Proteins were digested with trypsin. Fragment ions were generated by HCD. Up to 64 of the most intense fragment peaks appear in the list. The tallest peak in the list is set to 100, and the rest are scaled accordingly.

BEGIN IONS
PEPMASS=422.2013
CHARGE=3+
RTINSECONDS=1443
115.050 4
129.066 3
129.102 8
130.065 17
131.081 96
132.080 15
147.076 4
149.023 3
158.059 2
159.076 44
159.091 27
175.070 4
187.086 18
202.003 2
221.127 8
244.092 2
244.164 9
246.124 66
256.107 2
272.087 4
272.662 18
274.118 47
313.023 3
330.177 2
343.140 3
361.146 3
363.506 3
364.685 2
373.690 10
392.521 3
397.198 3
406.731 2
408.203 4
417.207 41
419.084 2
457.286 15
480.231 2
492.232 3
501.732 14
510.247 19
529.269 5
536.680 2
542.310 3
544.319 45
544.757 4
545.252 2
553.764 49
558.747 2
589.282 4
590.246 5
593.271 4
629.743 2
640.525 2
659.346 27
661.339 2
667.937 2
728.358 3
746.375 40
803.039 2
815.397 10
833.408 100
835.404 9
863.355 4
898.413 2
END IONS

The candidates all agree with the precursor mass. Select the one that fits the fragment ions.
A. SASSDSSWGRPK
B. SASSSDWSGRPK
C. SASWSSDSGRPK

C, i.e. SASWSSDSGRPK. Ion matches (b and y): 6 for A, 8 for B and 14 for C.

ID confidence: confident, 99%
Fragment matches: y1-18 129.10; a2 131.08; internal-SS-28 147.08; b2 159.08; Imm-W 159.09; internal-SS 175.07; y2 244.16; internal-SW-28 246.12; internal-SW-18 256.11; y5^2+ 272.66; internal-SW 274.12; y6^2+ 330.18; y7-18^2+ 364.69; y7^2+ 373.69; y8-18^2+ 408.20; y8^2+ 417.21; y4 457.29; y9-17^2+ 501.73; y9^2+ 510.25; y5 544.32; y10-18^2+ 544.76; y10-17^2+ 545.25; y10^2+ 553.76; y11^2+ 589.28; y6 659.35; y7-18 728.36; y7 746.38; y8-18 815.40; y8 833.41